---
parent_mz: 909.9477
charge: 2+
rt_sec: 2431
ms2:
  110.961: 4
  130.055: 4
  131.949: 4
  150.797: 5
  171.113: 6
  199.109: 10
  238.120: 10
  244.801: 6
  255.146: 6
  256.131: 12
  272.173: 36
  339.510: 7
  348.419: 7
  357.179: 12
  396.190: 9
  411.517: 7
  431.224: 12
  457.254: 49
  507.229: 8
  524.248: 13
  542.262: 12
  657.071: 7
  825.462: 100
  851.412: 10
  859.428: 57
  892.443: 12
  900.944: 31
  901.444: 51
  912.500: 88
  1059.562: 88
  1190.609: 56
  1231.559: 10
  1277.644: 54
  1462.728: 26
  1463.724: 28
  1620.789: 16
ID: TPGTGQSMFSPASIGQPR
Conf.: 0.99
Not ruled out: none close
Modifications: none | Formula: C77H123N23O26S | Calculated monoisotopic mass: 1817.8730 Da | Precursor error: +4.3 ppm | Share of listed intensity explained: 89% | Organism: Homo sapiens | Observed mass: 1817.881 Da | Order not shown by the fragments: G5-Q6, P11-I14, G15-Q16, P17-R18
Peak identities:
mz,ion
171.113,a2+
199.109,b2+
238.120,b3-H2O+
255.146,y2-NH3+
256.131,b3+
272.173,y2+
357.179,b4+
396.190,b5-H2O+
457.254,y4+
524.248,b6-H2O+
542.262,b6+
825.462,y8+
859.428,y17++
900.944,p-H2O++
901.444,p-NH3++
912.500,y9+
1059.562,y10+
1190.609,y11+
1231.559,b13-H2O+
1277.644,y12+
1462.728,y14+
1463.724,y14+ M+1
1620.789,y16+

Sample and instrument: The sample is from Homo sapiens. Precursor fragmentation: HCD.